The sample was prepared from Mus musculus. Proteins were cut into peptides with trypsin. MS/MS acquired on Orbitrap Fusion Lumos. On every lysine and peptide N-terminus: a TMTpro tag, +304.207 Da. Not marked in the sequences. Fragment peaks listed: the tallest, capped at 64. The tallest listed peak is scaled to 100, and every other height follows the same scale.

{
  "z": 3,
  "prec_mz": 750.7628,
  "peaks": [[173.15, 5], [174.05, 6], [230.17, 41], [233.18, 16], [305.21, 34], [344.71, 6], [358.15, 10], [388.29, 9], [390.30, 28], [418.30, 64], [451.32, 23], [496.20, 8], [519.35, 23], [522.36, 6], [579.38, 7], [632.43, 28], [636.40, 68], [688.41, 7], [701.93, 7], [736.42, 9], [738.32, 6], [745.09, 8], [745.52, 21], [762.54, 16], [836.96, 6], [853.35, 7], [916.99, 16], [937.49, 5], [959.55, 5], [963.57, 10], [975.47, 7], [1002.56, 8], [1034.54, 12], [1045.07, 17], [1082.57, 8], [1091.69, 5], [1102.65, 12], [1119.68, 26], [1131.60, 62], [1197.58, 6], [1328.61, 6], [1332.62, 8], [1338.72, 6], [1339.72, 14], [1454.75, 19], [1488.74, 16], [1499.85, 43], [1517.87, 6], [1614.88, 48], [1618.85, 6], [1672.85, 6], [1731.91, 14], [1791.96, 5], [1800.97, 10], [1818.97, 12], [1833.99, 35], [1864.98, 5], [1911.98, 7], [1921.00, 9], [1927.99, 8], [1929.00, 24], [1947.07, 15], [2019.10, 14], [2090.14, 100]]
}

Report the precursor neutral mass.
2249.267 Da; that is (m/z − 1.00728) times 3.

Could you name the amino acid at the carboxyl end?
Lysine, i.e. K.

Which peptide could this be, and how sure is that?
ITLLW[+31.9898]RPPADDGGAK
Confidence in the match: high

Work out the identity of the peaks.
451.32 y1, 522.36 y2, 579.38 y3, 636.40 y4, 937.49 y7, 1034.54 y8, 1131.60 y9, 1618.85 y12, 916.99 y14 2+, 418.30 b1, 519.35 b2, 632.43 b3, 745.52 b4, 963.57 b5, 1119.68 b6, 1499.85 b10, 1614.88 b11, 1488.74 y11-NH3, 1102.65 b6-NH3, 390.30 a1, 1091.69 a6, 745.09 precursor-NH3 3+, 496.20 internal PPADD, 305.21 whole tag

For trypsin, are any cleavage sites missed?
Missed cleavages: none.

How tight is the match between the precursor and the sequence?
With a calculated m/z of 750.7628, the error comes to 0.0 ppm.

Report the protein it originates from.
Titin (Ttn, A2ASS6), residues 28772 to 28786.

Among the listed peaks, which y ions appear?
y1, y2, y3, y4, y7, y8, y9, y12 and y14.